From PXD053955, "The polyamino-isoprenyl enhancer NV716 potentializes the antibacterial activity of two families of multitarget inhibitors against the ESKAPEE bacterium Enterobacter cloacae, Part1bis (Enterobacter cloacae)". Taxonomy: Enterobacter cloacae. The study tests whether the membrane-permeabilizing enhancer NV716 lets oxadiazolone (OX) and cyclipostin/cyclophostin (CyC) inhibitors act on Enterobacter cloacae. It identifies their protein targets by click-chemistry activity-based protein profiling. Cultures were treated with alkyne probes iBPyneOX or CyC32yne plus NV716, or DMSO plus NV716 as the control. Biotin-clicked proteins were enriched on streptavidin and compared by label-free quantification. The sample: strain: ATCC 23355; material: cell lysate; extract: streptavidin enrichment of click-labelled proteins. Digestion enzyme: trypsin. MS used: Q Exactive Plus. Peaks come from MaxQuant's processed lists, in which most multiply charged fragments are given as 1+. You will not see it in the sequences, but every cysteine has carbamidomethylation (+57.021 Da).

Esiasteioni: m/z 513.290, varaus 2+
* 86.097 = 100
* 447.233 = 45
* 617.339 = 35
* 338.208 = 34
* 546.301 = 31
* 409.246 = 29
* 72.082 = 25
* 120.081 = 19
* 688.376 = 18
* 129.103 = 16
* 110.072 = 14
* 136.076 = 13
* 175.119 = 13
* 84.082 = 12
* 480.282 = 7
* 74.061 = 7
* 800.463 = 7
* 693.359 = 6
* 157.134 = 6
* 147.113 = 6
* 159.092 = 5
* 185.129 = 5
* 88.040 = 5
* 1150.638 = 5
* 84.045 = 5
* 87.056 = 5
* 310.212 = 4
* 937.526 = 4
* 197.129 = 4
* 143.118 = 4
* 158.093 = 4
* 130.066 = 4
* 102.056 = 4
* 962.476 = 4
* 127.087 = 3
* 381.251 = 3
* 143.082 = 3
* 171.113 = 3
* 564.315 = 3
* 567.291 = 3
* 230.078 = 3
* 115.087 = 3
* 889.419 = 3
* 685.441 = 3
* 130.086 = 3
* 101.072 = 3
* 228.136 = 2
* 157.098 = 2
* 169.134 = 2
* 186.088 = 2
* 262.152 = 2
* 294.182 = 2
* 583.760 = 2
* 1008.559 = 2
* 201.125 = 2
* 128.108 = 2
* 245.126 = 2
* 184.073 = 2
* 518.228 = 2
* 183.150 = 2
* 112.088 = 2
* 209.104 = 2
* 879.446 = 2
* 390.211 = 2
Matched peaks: 86.10 Imm-L/I | 447.23 y4 | 617.34 y6 | 338.21 b3 | 546.30 y5 | 409.25 b4 | 72.08 Imm-V | 688.38 y7 | 129.10 VG-CO internal | 175.12 y1 | 480.28 b5 | 157.13 LA-CO internal | 185.13 LA internal | 84.05 a1 | 310.21 a3 | 197.13 a2 | 143.12 AV-CO internal | 158.09 y1-NH3 | 381.25 a4 | 143.08 AA internal | 171.11 AV internal | 115.09 AA-CO internal | 101.07 Imm-Q | 228.14 AVG internal | 157.10 VG internal | 186.09 GQ internal | 262.15 y2 | 245.13 y2-NH3 | 112.09 Imm-R-NH3 | 390.21 y3
Ranked matches:
1. [-17.0265]-QLLAAVGQSR: 99%
Modified residues: cyclisation to pyroglutamate on the N-terminus; Chemical formula: C44H76N14O14; Matched intensity: 72%; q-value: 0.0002; Order not fixed by the main ion series: Q1-L3